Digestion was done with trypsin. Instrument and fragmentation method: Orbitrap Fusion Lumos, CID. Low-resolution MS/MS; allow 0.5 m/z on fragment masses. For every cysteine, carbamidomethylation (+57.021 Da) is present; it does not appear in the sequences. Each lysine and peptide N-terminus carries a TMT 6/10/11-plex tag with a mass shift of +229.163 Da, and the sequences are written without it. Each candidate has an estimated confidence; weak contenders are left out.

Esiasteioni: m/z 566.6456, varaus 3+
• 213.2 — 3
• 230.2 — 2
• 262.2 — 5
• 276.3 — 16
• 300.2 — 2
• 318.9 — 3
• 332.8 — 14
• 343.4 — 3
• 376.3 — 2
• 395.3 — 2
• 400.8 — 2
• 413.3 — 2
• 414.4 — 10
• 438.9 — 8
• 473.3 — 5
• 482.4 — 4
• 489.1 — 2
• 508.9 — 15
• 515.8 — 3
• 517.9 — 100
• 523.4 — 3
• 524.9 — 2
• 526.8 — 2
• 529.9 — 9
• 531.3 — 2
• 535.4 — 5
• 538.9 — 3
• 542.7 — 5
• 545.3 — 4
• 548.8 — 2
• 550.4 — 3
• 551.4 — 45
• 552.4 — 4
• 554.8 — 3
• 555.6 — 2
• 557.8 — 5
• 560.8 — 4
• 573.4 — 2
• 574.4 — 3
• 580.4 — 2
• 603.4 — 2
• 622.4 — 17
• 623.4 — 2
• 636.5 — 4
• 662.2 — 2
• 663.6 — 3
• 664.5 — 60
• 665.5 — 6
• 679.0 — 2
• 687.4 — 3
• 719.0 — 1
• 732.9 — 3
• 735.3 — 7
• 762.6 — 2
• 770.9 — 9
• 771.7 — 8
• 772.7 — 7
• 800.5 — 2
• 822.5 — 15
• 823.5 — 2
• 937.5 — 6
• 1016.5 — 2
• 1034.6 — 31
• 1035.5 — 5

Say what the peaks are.
y2+ 262.2; y4+ 535.4; y5+ 622.4; y7+ 822.5; y8+ 937.5; y9+ 1034.6; y9++ 517.9; y10++ 574.4; b1+ 343.4; b2+ 414.4; b3+ 551.4; b3++ 276.3; b4+ 664.5; b4++ 332.8; b6++ 438.9; b7++ 482.4; b8++ 538.9; b12++ 762.6; y9-H2O++ 508.9; b7-H2O++ 473.3; b8-H2O++ 529.9; a3+ 523.4; a4+ 636.5; b3+ isotope 552.4; y5+ isotope 623.4; b4+ isotope 665.5; y7+ isotope 823.5; y9+ isotope 1035.5

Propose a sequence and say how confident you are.
LAHLPDSLSCLSR
Posterior probability: 99%

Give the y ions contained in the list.
y2, y4, y5, y7, y8, y9 and y10.

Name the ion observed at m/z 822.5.
m/z 822.5 = y7+; the last 7 residues (SLSCLSR), charge 1+.

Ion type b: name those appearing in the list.
b1, b2, b3, b4, b6, b7, b8 and b12.